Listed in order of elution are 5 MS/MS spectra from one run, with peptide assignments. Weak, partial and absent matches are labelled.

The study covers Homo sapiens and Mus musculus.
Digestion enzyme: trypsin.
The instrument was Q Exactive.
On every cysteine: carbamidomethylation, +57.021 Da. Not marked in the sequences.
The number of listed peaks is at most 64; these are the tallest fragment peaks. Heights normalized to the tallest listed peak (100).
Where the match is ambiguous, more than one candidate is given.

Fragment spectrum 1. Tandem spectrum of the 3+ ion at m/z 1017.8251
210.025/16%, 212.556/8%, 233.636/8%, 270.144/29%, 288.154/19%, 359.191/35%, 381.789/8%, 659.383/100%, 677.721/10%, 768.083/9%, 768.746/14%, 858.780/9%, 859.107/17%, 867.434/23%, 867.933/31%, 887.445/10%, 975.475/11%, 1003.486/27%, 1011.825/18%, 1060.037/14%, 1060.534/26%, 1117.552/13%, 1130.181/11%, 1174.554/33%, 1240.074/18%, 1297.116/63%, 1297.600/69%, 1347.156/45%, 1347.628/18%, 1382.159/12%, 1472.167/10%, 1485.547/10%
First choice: STVAVNMNDLGSQPHEDREPVDPTTKGR at M+1 0.90
Explained intensity: 62%; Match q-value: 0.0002; Organism: Homo sapiens; Stretches of unproven order: S1-V3, G11-Q13, P14-D22, P23-R28
Ions assigned:
210.025/16% = ?, 212.556/8% = ?, 233.636/8% = ?, 270.144/29% = b3-H2O, 288.154/19% = b3, 359.191/35% = b4, 381.789/8% = ?, 659.383/100% = y6, 677.721/10% = ?, 768.083/9% = ?, 768.746/14% = ?, 858.780/9% = ?, 859.107/17% = ?, 867.434/23% = y15(2+), 867.933/31% = y15(2+) M+1, 887.445/10% = ?, 975.475/11% = ?, 1003.486/27% = y18(2+), 1011.825/18% = precursor-NH3(3+), 1060.037/14% = y19(2+), 1060.534/26% = y19(2+) M+1, 1117.552/13% = y20(2+), 1130.181/11% = ?, 1174.554/33% = y21(2+), 1240.074/18% = y22(2+), 1297.116/63% = y23(2+), 1297.600/69% = ?, 1347.156/45% = ?, 1347.628/18% = ?, 1382.159/12% = y25(2+), 1472.167/10% = ?, 1485.547/10% = ?

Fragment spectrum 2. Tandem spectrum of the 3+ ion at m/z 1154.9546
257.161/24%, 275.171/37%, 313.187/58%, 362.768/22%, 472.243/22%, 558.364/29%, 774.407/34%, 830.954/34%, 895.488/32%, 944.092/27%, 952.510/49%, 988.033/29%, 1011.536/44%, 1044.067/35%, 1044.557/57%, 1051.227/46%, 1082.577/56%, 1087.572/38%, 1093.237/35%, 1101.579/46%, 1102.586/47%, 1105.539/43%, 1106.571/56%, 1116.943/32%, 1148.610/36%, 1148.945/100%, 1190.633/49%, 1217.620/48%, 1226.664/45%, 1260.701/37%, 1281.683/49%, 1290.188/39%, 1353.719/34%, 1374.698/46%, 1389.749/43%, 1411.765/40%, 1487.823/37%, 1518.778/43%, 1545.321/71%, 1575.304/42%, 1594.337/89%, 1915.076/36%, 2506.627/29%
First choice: LAQLEEAKQASIQHIQNAIDTEKSQQALVQK at M+2 0.60 or LAQLEEAKQASIQHIQN[Deamidated]AIDTEKSQQALVQK at M+1 0.15 or LAQLEEAKQASIQHIQ[Deamidated]NAIDTEKSQQALVQK at M+1 0.10
Deamidation and a 13C precursor both add about 1 Da.
Organism: Homo sapiens
Ions assigned for the leading candidate:
257.161/24% = y2-H2O, 275.171/37% = y2, 313.187/58% = b3, 362.768/22% = ?, 472.243/22% = ?, 558.364/29% = y5, 774.407/34% = b14(2+), 830.954/34% = b15(2+), 895.488/32% = ?, 944.092/27% = ?, 952.510/49% = ?, 988.033/29% = ?, 1011.536/44% = b9, 1044.067/35% = b19(2+), 1044.557/57% = ?, 1051.227/46% = ?, 1082.577/56% = b10, 1087.572/38% = ?, 1093.237/35% = ?, 1101.579/46% = b20(2+), 1102.586/47% = ?, 1105.539/43% = ?, 1106.571/56% = ?, 1116.943/32% = ?, 1148.610/36% = precursor-NH3(3+), 1148.945/100% = precursor-NH3(3+) M+1, 1190.633/49% = ?, 1217.620/48% = ?, 1226.664/45% = ?, 1260.701/37% = ?, 1281.683/49% = ?, 1290.188/39% = ?, 1353.719/34% = y24(2+), 1374.698/46% = y12, 1389.749/43% = ?, 1411.765/40% = ?, 1487.823/37% = y13, 1518.778/43% = ?, 1545.321/71% = ?, 1575.304/42% = ?, 1594.337/89% = ?, 1915.076/36% = ?, 2506.627/29% = ?

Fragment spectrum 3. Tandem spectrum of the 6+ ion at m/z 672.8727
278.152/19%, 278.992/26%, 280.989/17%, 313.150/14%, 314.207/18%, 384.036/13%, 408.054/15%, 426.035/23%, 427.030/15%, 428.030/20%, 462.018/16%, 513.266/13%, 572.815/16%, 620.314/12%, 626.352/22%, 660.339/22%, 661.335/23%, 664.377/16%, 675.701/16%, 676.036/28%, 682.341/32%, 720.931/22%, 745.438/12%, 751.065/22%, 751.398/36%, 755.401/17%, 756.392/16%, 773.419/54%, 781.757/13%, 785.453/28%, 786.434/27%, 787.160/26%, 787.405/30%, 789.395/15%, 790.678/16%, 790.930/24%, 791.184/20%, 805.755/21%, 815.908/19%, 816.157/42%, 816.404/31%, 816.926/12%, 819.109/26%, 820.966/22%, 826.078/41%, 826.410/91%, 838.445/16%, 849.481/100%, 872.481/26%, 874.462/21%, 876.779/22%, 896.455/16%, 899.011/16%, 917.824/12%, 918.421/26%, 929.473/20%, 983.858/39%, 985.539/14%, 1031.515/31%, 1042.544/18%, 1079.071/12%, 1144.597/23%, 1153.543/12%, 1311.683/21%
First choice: IPNTSLFVPLTVKPQGPSADGDVGAELTRPLDKNEVKK at M+1 0.85
Explained intensity: 31%; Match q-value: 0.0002; Organism: Homo sapiens; Stretches of unproven order: I1-S5, P9-L10, T11-K13, P14-A19, D20-D22, T28-K38
Ions assigned:
278.152/19% = ?, 278.992/26% = ?, 280.989/17% = ?, 313.150/14% = int(PNT), 314.207/18% = int(LTV), 384.036/13% = ?, 408.054/15% = ?, 426.035/23% = ?, 427.030/15% = ?, 428.030/20% = ?, 462.018/16% = ?, 513.266/13% = b5, 572.815/16% = ?, 620.314/12% = ?, 626.352/22% = b6, 660.339/22% = ?, 661.335/23% = ?, 664.377/16% = y11(2+), 675.701/16% = ?, 676.036/28% = ?, 682.341/32% = ?, 720.931/22% = y12(2+), 745.438/12% = b14-H2O(2+), 751.065/22% = ?, 751.398/36% = ?, 755.401/17% = b7-H2O, 756.392/16% = b7-NH3, 773.419/54% = b7, 781.757/13% = ?, 785.453/28% = y13(2+), 786.434/27% = ?, 787.160/26% = ?, 787.405/30% = ?, 789.395/15% = ?, 790.678/16% = ?, 790.930/24% = ?, 791.184/20% = ?, 805.755/21% = ?, 815.908/19% = ?, 816.157/42% = ?, 816.404/31% = ?, 816.926/12% = ?, 819.109/26% = ?, 820.966/22% = y14(2+), 826.078/41% = ?, 826.410/91% = ?, 838.445/16% = ?, 849.481/100% = y15(2+), 872.481/26% = b8, 874.462/21% = y25(3+), 876.779/22% = ?, 896.455/16% = ?, 899.011/16% = y16(2+), 917.824/12% = ?, 918.421/26% = ?, 929.473/20% = ?, 983.858/39% = y28(3+), 985.539/14% = ?, 1031.515/31% = ?, 1042.544/18% = y19(2+), 1079.071/12% = ?, 1144.597/23% = ?, 1153.543/12% = ?, 1311.683/21% = ?

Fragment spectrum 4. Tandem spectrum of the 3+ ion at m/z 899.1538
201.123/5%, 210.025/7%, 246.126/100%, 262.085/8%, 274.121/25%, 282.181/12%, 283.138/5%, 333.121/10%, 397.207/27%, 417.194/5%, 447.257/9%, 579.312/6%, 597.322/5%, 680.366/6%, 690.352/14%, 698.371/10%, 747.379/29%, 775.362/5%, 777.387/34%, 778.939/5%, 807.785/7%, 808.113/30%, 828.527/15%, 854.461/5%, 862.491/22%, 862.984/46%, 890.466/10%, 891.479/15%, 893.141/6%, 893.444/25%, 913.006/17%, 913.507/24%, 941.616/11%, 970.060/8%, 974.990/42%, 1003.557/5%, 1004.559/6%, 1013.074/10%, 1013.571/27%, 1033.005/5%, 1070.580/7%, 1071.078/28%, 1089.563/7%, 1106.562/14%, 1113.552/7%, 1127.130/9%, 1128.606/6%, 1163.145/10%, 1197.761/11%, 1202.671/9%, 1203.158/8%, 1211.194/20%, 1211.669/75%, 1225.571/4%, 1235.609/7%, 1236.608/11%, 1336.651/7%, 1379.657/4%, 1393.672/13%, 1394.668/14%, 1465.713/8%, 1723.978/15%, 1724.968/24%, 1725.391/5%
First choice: CIPALDSLTPAN[Deamidated]EDQKIGIEIIKR 0.80
Ions assigned:
201.123/5% = int(SL), 210.025/7% = ?, 246.126/100% = a2, 262.085/8% = ?, 274.121/25% = b2, 282.181/12% = int(IPA), 283.138/5% = ?, 333.121/10% = ?, 397.207/27% = int(PALD), 417.194/5% = ?, 447.257/9% = ?, 579.312/6% = ?, 597.322/5% = int(PALDSL), 680.366/6% = ?, 690.352/14% = ?, 698.371/10% = ?, 747.379/29% = ?, 775.362/5% = ?, 777.387/34% = ?, 778.939/5% = y13(2+), 807.785/7% = ?, 808.113/30% = y22(3+), 828.527/15% = y7, 854.461/5% = y15-NH3(2+), 862.491/22% = ?, 862.984/46% = y15(2+), 890.466/10% = ?, 891.479/15% = ?, 893.141/6% = precursor-H2O(3+), 893.444/25% = ?, 913.006/17% = ?, 913.507/24% = y16(2+), 941.616/11% = y8, 970.060/8% = y17(2+), 974.990/42% = ?, 1003.557/5% = ?, 1004.559/6% = y18-H2O(2+), 1013.074/10% = ?, 1013.571/27% = y18(2+), 1033.005/5% = ?, 1070.580/7% = ?, 1071.078/28% = y19(2+), 1089.563/7% = ?, 1106.562/14% = ?, 1113.552/7% = ?, 1127.130/9% = ?, 1128.606/6% = ?, 1163.145/10% = y21(2+), 1197.761/11% = y10, 1202.671/9% = y22-H2O(2+), 1203.158/8% = y22-NH3(2+), 1211.194/20% = ?, 1211.669/75% = y22(2+), 1225.571/4% = ?, 1235.609/7% = ?, 1236.608/11% = b12-H2O, 1336.651/7% = ?, 1379.657/4% = ?, 1393.672/13% = ?, 1394.668/14% = ?, 1465.713/8% = ?, 1723.978/15% = ?, 1724.968/24% = y15, 1725.391/5% = ?

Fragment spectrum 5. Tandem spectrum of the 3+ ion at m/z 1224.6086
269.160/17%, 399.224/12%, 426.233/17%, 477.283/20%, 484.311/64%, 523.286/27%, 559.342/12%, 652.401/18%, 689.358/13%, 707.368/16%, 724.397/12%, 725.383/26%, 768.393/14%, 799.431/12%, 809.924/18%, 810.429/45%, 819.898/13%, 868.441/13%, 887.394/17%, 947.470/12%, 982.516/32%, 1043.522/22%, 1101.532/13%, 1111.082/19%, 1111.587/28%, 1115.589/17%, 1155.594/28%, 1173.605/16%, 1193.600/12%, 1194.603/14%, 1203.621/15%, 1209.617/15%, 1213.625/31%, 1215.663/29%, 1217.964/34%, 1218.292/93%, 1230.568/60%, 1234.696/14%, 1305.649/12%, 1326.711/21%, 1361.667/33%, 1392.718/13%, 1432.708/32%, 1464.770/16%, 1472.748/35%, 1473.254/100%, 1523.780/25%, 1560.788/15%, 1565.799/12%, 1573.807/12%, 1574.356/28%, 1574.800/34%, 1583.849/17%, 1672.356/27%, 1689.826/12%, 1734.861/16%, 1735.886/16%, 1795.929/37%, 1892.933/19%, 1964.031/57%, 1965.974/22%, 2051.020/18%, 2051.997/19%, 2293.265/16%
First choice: VWSRNEDITEPQSILAAAEKAGMSAEQAQGLLEK at M+1 0.75 or VWSRNEDITEPQ[Deamidated]SILAAAEKAGMSAEQAQGLLEK 0.10
Deamidation and a 13C precursor both add about 1 Da.
Organism: Homo sapiens
Ions assigned for the leading candidate:
269.160/17% = ?, 399.224/12% = ?, 426.233/17% = int(PQSI), 477.283/20% = ?, 484.311/64% = y4-H2O, 523.286/27% = ?, 559.342/12% = y5, 652.401/18% = ?, 689.358/13% = ?, 707.368/16% = ?, 724.397/12% = ?, 725.383/26% = ?, 768.393/14% = ?, 799.431/12% = ?, 809.924/18% = ?, 810.429/45% = ?, 819.898/13% = ?, 868.441/13% = ?, 887.394/17% = b7, 947.470/12% = b17-NH3(2+), 982.516/32% = ?, 1043.522/22% = ?, 1101.532/13% = b9, 1111.082/19% = ?, 1111.587/28% = ?, 1115.589/17% = ?, 1155.594/28% = b21(2+), 1173.605/16% = y11, 1193.600/12% = ?, 1194.603/14% = ?, 1203.621/15% = ?, 1209.617/15% = ?, 1213.625/31% = ?, 1215.663/29% = ?, 1217.964/34% = ?, 1218.292/93% = ?, 1230.568/60% = b10, 1234.696/14% = ?, 1305.649/12% = ?, 1326.711/21% = ?, 1361.667/33% = y13, 1392.718/13% = y27(2+), 1432.708/32% = y14, 1464.770/16% = ?, 1472.748/35% = ?, 1473.254/100% = ?, 1523.780/25% = ?, 1560.788/15% = y15, 1565.799/12% = ?, 1573.807/12% = ?, 1574.356/28% = ?, 1574.800/34% = ?, 1583.849/17% = ?, 1672.356/27% = ?, 1689.826/12% = y16, 1734.861/16% = ?, 1735.886/16% = ?, 1795.929/37% = ?, 1892.933/19% = b17-H2O, 1964.031/57% = ?, 1965.974/22% = ?, 2051.020/18% = ?, 2051.997/19% = ?, 2293.265/16% = ?